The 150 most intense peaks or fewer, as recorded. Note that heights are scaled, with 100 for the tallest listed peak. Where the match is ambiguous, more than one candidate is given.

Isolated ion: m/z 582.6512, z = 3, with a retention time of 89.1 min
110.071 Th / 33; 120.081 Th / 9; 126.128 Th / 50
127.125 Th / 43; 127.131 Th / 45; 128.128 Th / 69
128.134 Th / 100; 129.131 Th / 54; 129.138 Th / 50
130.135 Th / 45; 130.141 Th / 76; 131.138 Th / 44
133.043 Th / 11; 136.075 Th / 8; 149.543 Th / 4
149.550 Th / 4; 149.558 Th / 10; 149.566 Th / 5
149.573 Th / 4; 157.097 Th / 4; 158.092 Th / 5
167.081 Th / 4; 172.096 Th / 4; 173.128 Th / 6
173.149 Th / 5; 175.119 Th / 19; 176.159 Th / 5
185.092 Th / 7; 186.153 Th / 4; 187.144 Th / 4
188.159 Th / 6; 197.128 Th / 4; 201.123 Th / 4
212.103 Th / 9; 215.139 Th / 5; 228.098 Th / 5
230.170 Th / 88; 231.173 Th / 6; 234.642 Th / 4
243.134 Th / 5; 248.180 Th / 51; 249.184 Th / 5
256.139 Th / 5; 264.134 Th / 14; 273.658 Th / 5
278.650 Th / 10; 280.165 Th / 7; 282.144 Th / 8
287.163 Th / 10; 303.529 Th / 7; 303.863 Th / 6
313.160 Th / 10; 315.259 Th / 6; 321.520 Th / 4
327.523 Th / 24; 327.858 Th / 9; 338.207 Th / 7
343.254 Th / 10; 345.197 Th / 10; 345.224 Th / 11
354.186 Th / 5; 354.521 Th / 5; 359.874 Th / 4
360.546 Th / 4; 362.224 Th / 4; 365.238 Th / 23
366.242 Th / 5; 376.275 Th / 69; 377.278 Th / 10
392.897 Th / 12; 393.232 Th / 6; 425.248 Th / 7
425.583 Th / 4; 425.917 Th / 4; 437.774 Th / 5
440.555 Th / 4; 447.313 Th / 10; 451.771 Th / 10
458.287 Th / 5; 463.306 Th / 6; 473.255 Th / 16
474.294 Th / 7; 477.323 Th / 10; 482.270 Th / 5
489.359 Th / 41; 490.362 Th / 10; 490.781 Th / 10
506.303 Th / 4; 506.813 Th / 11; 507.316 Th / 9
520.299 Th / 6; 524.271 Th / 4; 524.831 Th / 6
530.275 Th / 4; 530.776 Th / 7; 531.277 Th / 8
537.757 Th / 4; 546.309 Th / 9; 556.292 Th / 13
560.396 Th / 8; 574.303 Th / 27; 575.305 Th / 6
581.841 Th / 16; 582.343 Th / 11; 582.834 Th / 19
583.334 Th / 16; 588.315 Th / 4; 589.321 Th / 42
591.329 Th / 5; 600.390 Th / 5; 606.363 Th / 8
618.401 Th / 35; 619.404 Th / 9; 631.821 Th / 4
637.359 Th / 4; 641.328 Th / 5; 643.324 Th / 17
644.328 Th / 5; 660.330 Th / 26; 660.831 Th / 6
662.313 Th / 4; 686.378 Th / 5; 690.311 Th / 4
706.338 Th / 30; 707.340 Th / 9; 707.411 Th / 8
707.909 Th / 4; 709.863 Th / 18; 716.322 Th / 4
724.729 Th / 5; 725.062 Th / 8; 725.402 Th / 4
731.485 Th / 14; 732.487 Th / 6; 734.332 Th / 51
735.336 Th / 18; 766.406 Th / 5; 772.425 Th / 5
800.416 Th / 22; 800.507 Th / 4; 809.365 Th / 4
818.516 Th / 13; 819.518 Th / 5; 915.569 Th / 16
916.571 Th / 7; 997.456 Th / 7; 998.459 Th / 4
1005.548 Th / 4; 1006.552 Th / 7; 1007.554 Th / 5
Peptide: [+229.1629]-DQTC[+57.0215]PPSIELK[+229.1629] - 0.90
Precursor mass error: -6.7 ppm; Bonds covered: 10 of 10; Measured neutral mass: 1744.932 Da; Order not fixed by the main ion series: none
Marked peaks: 126.13 [reporter ion], 127.13 [reporter ion], 127.13 [reporter ion], 128.13 [reporter ion], 128.13 [reporter ion], 129.13 [reporter ion], 129.14 [reporter ion], 130.14 [reporter ion], 130.14 [reporter ion], 131.14 [reporter ion], 133.04 [immonium C(cam)], 230.17 [whole tag], 231.17 [whole tag 13C], 264.13 [internal-PPS-H2O], 282.14 [internal-PPS], 345.20 [b1], 376.28 [y1], 377.28 [y1 13C], 458.29 [y6++], 473.26 [b2], 489.36 [y2], 490.36 [y2 13C], 506.81 [y7++], 507.32 [y7++ 13C], 524.27 [internal-PPSIE], 546.31 [a3], 556.29 [b3-H2O], 574.30 [b3], 575.31 [b3 13C], 600.39 [y3-H2O], 618.40 [y3], 619.40 [y3 13C], 637.36 [y9++], 706.34 [a4], 707.34 [a4 13C], 716.32 [b4-H2O], 731.49 [y4], 732.49 [y4 13C], 734.33 [b4], 735.34 [b4 13C], 800.51 [y5-H2O], 818.52 [y5], 819.52 [y5 13C], 915.57 [y6], 916.57 [y6 13C], 997.46 [b7-H2O], 998.46 [b7-H2O 13C]

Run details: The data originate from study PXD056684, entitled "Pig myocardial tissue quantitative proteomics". The sample material stems from Sus scrofa domesticus. The sample: strain: Large White; material: myocardial tissue. Proteolysis was carried out with trypsin. Instrument: Orbitrap Fusion, HCD.